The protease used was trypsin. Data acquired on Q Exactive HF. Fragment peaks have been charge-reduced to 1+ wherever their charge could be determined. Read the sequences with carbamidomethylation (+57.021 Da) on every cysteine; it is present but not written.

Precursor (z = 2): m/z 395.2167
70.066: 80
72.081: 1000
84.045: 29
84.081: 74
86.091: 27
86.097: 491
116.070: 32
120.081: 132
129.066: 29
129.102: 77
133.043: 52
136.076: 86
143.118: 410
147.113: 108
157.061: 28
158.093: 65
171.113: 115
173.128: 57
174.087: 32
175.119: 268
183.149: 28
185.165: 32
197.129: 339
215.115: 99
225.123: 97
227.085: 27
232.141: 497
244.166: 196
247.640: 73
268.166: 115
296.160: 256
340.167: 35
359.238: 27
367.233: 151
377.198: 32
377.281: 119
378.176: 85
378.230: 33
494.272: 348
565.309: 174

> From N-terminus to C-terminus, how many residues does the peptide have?
7 residues long.

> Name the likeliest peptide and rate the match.
[Gln->pyro-Glu]-QLAVYGR
Chance of being right: 0.90

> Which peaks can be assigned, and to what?
72.08  imm V
84.05  a1
86.10  imm L/I
136.08  imm Y
143.12  int. AV-CO
158.09  y1-NH3
171.11  int. AV
175.12  y1
197.13  a2
215.12  y2-NH3
225.12  b2
232.14  y2
247.64  y4^2+
268.17  a3
296.16  b3
378.18  y3-NH3
494.27  y4
565.31  y5